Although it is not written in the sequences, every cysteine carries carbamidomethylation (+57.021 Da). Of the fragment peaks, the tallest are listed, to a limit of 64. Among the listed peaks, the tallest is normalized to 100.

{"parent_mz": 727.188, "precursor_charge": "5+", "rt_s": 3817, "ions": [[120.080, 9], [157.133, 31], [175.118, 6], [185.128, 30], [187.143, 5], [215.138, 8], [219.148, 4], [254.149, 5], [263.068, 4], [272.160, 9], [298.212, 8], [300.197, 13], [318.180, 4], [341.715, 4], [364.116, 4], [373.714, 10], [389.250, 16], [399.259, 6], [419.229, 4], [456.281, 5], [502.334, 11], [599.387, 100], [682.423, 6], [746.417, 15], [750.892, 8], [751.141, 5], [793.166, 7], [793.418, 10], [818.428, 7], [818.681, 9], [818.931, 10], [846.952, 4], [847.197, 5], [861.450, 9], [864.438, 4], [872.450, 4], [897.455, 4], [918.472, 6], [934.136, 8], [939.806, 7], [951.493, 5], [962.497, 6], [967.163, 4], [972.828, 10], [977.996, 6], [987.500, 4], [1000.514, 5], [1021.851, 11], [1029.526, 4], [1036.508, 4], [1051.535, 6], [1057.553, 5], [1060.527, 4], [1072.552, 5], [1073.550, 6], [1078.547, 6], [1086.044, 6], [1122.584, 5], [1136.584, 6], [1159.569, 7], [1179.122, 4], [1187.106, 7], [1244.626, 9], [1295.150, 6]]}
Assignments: 120.08 imm(F), 157.13 a2, 175.12 y1, 185.13 b2, 187.14 int. LT-CO, 215.14 int. LT, 254.15 int. LTG-H2O, 263.07 int. DM(+15.99), 272.16 int. LTG, 298.21 b3, 300.20 y5²⁺, 318.18 int. GLF, 341.72 y6-CH4SO²⁺, 364.12 int. TDM(+15.99), 373.71 y6²⁺, 389.25 y3, 399.26 b4, 419.23 int. TGLF, 456.28 b5, 502.33 y4, 599.39 y5, 682.42 y6-CH4SO, 746.42 y6, 861.45 y7, 939.81 y25³⁺, 962.50 y8, 972.83 y26³⁺, 1021.85 y27³⁺, 1078.55 y29³⁺
Proposed peptide: ALLTGLFVQDNVNKDAVTDRLASVETDM(+15.99)PLTLR
How sure: strong, 90%
Not ruled out: none close
Modified residues: oxidation on M28
Formula: C157H263N43O53S
Calculated monoisotopic mass: 3630.8927 Da
Bond coverage: 14 of 32
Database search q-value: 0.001
Precursor neutral mass: 3630.904 Da

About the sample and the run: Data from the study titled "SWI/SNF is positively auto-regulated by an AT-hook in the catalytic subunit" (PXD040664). The specimen is from Saccharomyces cerevisiae. Sample details: material: purified SWI/SNF complex bound to nucleosomes; treatment: BS3 crosslinking; dose: 115 uM BS3; time: 2 h crosslinking. The sample was digested using trypsin. Acquisition: HCD on LTQ Orbitrap Elite.